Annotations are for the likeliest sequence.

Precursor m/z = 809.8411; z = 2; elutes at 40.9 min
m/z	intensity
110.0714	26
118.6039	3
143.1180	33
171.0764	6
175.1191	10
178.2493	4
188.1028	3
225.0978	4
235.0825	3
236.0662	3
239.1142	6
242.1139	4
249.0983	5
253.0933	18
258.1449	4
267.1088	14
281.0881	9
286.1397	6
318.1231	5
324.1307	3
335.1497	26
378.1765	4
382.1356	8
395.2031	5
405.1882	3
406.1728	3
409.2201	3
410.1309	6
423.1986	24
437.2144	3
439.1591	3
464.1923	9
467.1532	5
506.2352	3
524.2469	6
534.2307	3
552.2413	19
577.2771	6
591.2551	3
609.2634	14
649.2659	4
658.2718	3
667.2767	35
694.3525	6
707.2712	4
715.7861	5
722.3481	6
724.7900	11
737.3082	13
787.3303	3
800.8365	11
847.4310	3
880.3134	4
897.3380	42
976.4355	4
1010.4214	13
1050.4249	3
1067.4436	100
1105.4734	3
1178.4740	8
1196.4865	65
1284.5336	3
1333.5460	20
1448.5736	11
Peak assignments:
mz,ion
175.12,y1
335.15,y2
464.19,y3
577.28,y4
737.31,y5
897.34,y6
1010.42,y7
1067.44,y8
534.23,y8++
1196.49,y9
1333.55,y10
667.28,y10++
1448.57,y11
724.79,y11++
286.14,b2
423.20,b3
552.24,b4
609.26,b5
722.35,b6
1284.53,b10
318.12,y2-NH3
880.31,y6-NH3
1050.42,y8-NH3
1178.47,y9-H2O
658.27,y10-H2O++
715.79,y11-H2O++
405.19,b3-H2O
591.26,b5-H2O
143.12,a1
258.14,a2
395.20,a3
524.25,a4
694.35,a6
800.84,prec-H2O++
225.10,internal-DH-CO
239.11,internal-HE-CO
249.10,internal-HE-H2O
253.09,internal-DH
267.11,internal-HE
324.13,internal-HEG
382.14,internal-DHE
437.21,internal-HEGI
439.16,internal-DHEG
110.07,Imm-H
Top hit: (cam)-LDHEGIC(cam)C(cam)IEC(cam)R, 0.90
Modifications: carbamidomethylation on the N-terminus, carbamidomethylation on C7, carbamidomethylation on C8 and carbamidomethylation on C11; Molecular formula: C63H103N21O23S3; Error: -1.3 ppm; Explained intensity: 89%; Backbone bonds with an ion: 11 of 11; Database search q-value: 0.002; Protein: Leukocyte cell-derived chemotaxin 1 (CNMD, O75829); Organism: Homo sapiens; Neutral mass: 1617.668 Da

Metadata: Species of origin: Homo sapiens. Pulverised disc tissue extracted with 4M GuHCl, ethanol precipitated, reduced/alkylated, trypsin/LysC digested, high-pH reversed-phase fractionated into 4 fractions; nanoLC C18 50 cm, Orbitrap Fusion Lumos, positive DDA, HCD, label-free MaxQuant LFQ. Enzyme: trypsin. Instrument = Orbitrap Fusion Lumos; fragmentation = HCD.